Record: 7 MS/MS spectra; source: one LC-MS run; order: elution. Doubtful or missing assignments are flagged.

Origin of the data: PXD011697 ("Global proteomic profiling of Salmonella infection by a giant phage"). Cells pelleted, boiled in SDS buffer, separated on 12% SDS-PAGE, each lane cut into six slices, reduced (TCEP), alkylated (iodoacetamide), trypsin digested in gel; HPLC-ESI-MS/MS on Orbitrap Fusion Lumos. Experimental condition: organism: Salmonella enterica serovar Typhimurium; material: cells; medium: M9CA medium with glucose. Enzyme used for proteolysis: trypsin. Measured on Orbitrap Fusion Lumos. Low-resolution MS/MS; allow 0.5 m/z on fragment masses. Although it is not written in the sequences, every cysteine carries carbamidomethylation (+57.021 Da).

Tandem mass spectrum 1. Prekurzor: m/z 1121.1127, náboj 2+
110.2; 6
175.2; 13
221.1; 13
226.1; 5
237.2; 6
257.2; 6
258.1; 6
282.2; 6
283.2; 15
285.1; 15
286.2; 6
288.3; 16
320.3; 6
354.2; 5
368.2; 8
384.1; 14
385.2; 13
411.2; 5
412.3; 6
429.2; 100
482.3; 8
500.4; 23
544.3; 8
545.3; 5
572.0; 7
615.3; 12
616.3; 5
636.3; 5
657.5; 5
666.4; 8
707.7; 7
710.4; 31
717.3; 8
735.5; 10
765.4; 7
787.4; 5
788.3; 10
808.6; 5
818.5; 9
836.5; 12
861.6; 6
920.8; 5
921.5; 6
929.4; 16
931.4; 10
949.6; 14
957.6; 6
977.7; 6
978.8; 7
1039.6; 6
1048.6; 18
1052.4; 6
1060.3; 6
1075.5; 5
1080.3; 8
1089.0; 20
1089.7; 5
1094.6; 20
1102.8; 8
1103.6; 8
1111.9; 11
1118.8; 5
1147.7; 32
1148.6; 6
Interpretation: LGPQTTHTIVVPSAEPLAPGQK, strong
Labelled peaks:
429.2	y4
500.4	y5 +A
710.4	y7 +PL
1094.6	y11
735.5	b7
836.5	b8 +T
949.6	b9 +I
1048.6	b10 +V
1147.7	b11 +V
666.4	b13²⁺ +PS
257.2	y2-H2O
258.1	y2-NH3
411.2	y4-H2O
412.3	y4-NH3
482.3	y5-H2O
818.5	b8-H2O
368.2	a4
921.5	a9
1111.9	precursor-H2O²⁺
110.2	immonium H
1148.6	b11 iso1

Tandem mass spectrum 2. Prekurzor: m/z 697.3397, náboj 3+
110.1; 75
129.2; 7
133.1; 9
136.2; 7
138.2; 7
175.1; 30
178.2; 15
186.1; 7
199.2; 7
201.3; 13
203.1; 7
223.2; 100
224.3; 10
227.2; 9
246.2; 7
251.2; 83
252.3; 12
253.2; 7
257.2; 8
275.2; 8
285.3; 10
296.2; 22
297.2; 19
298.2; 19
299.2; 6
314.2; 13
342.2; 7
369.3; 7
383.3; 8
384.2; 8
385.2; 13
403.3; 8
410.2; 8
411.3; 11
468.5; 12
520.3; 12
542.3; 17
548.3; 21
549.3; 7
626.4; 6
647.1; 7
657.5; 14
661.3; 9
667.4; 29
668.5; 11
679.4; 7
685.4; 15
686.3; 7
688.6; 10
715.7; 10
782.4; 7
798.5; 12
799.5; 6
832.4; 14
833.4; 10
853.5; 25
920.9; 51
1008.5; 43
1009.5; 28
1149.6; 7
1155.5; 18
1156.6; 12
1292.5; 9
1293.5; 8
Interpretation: HLPEAIHHFPEDYITDR, very strong
Labelled peaks:
175.1	y1 +R
667.4	y5
782.4	y6 +D
1008.5	y8 +PE
1155.5	y9 +F
1292.5	y10 +H
647.1	y10²⁺
715.7	y11²⁺ +H
920.9	y15²⁺
251.2	b2 +HL
548.3	b5 +PEA
661.3	b6 +I
798.5	b7 +H
468.5	b8²⁺ +H
223.2	a2
520.3	a5
110.1	immonium H
136.2	immonium Y
549.3	b5 iso1
668.5	y5 iso1
799.5	b7 iso1
1009.5	y8 iso1
1156.6	y9 iso1
1293.5	y10 iso1

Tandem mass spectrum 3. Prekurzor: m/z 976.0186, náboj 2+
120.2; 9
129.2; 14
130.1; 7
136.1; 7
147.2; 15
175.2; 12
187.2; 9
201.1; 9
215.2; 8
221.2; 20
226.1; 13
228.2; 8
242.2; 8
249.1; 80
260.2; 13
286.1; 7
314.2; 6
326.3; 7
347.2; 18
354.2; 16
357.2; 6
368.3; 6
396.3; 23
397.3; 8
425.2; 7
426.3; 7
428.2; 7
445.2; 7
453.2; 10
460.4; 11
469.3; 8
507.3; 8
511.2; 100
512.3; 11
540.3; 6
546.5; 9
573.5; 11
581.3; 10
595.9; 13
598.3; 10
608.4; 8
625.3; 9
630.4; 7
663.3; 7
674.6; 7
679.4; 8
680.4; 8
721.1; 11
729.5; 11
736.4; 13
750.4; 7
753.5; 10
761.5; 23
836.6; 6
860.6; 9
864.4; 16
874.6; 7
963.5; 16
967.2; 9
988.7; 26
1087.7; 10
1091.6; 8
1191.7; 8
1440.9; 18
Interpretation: [-17.0265]-QHFDPQQVQVSTLLSIK, very strong
Labelled peaks:
147.2	y1 +K
260.2	y2 +I
347.2	y3 +S
460.4	y4 +L
573.5	y5 +L
674.6	y6 +T
761.5	y7 +S
860.6	y8 +V
988.7	y9 +Q
1087.7	y10 +V
1440.9	y13 +PQQ
721.1	y13²⁺
249.1	b2 +[-17.0265]-QH
396.3	b3 +F
511.2	b4 +D
736.4	b6 +PQ
864.4	b7 +Q
963.5	b8 +V
1091.6	b9 +Q
546.5	b9²⁺
595.9	b10²⁺ +V
129.2	y1-H2O
242.2	y2-H2O
221.2	a2
368.3	a3
836.6	a7
967.2	precursor-H2O²⁺
120.2	immonium F
397.3	b3 iso1
512.3	b4 iso1

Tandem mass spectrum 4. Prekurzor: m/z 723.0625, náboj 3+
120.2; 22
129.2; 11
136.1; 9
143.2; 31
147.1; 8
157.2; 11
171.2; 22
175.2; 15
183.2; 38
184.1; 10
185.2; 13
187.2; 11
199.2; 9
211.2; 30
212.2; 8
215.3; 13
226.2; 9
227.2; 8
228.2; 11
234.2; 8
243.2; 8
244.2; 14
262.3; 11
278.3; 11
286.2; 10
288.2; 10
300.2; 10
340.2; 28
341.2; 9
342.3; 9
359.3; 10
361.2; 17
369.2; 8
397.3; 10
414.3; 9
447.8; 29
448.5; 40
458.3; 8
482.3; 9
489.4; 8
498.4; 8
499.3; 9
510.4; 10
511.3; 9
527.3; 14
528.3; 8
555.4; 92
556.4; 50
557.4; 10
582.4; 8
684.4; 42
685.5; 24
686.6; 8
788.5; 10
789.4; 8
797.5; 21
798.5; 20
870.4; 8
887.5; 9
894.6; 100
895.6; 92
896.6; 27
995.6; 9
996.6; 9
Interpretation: GLENINFVVDATPLEPVALR, very strong
Labelled peaks:
175.2	y1 +R
288.2	y2 +L
359.3	y3 +A
458.3	y4 +V
555.4	y5 +P
278.3	y5²⁺
684.4	y6 +E
797.5	y7 +L
894.6	y8 +P
995.6	y9 +T
498.4	y9²⁺
171.2	b2 +GL
300.2	b3 +E
414.3	b4 +N
527.3	b5 +I
788.5	b7 +NF
887.5	b8 +V
157.2	y1-H2O
582.4	y11-H2O²⁺
143.2	a2
499.3	a5
120.2	immonium F
685.5	y6 iso1

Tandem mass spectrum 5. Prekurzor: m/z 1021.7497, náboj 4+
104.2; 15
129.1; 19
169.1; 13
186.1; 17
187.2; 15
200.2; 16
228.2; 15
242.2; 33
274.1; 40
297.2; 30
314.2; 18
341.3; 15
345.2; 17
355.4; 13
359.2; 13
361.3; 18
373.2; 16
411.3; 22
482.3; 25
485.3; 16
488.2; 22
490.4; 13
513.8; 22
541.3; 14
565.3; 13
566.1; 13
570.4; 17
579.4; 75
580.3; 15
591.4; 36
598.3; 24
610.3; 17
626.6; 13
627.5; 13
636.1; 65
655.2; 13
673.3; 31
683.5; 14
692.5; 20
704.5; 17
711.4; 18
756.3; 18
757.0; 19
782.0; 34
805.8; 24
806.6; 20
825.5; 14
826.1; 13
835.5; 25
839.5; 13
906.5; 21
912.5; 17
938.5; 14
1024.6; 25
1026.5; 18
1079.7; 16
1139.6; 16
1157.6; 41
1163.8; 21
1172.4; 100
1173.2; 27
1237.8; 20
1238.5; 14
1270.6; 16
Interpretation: TGDVDGKPAAGGMLLQVMPAQNAQAEDFDHLAMLTETIK, very strong
Labelled peaks:
361.3	y3 +TIK
490.4	y4 +E
591.4	y5 +T
704.5	y6 +L
835.5	y7 +M
906.5	y8 +A
1172.4	y21²⁺
782.0	y21³⁺
1237.8	y22²⁺ +M
274.1	b3 +TGD
373.2	b4 +V
488.2	b5 +D
673.3	b7 +GK
912.5	b10 +PAA
485.3	b11²⁺ +G
1026.5	b12 +G
513.8	b12²⁺
1157.6	b13 +M
579.4	b13²⁺
1270.6	b14 +L
636.1	b14²⁺
692.5	b15²⁺ +L
756.3	b16²⁺ +Q
129.1	y1-H2O
242.2	y2-H2O
345.2	a4
1139.6	y10-NH3 or b13-H2O
104.2	immonium M

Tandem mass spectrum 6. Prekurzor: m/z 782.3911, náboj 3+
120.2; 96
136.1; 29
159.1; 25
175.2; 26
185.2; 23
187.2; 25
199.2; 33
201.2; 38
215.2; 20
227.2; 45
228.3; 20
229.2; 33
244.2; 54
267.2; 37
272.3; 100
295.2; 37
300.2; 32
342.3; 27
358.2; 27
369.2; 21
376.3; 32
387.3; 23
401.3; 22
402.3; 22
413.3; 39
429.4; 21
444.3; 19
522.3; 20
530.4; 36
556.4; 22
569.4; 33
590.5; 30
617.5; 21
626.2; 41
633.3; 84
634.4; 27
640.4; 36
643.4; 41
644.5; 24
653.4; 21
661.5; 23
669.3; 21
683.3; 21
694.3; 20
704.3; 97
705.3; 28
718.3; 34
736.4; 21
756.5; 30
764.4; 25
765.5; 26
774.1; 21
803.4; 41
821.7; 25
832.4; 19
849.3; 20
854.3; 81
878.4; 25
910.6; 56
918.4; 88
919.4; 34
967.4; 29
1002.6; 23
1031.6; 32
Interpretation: FFLNTLLGM[+15.9949]GGFIDVAGM[+15.9949]ANPK, moderate / FFLNTILGM[+15.9949]GGFIDVAGM[+15.9949]ANPK, very weak
Labelled peaks under the best match:
244.2	y2 +PK
358.2	y3 +N
429.4	y4 +A
215.2	y4²⁺
633.3	y6 +GM[+15.9949]
704.3	y7 +A
803.4	y8 +V
402.3	y8²⁺
918.4	y9 +D
1031.6	y10 +I
295.2	b2 +FF
522.3	b4 +LN
736.4	b6 +TL
821.7	b15²⁺
832.4	b7-NH3
267.2	a2
120.2	immonium F
634.4	y6 iso1
705.3	y7 iso1
919.4	y9 iso1

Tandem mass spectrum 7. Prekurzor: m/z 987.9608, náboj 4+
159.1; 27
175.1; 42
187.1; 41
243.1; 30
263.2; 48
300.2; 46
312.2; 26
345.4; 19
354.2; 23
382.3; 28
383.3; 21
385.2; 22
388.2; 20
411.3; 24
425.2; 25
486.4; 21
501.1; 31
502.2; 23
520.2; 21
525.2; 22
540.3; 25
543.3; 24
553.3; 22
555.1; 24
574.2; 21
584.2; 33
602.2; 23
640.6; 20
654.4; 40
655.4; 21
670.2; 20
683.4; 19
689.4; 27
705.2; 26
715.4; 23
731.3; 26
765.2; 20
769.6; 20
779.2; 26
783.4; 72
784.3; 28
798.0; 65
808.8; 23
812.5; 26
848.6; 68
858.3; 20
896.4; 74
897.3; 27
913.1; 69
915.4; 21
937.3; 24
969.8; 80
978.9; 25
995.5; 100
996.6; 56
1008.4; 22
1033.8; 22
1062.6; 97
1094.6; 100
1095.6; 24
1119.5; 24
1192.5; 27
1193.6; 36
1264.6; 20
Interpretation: SVNSMGLGM[+15.9949]M[+15.9949]GGGSLDDALGELETGSADAVVVLENDLHR, very weak / SVNSM[+15.9949]GLGMM[+15.9949]GGGSLDDALGELETGSADAVVVLENDLHR, very weak / SVNSM[+15.9949]GLGM[+15.9949]MGGGSLDDALGELETGSADAVVVLENDLHR, very weak
Labelled peaks under the best match:
175.1	y1 +R
312.2	y2 +H
425.2	y3 +L
540.3	y4 +D
654.4	y5 +N
783.4	y6 +E
896.4	y7 +L
995.5	y8 +V
1094.6	y9 +V
1193.6	y10 +V
1264.6	y11 +A
769.6	y14²⁺ +SAD
798.0	y15²⁺ +G
848.6	y16²⁺ +T
1062.6	y20²⁺
187.1	b2 +SV
388.2	b4 +NS
689.4	b7 +MGL
159.1	a2
913.1	y17²⁺ or b19²⁺
655.4	y5 iso1
784.3	y6 iso1
897.3	y7 iso1
996.6	y8 iso1
1095.6	y9 iso1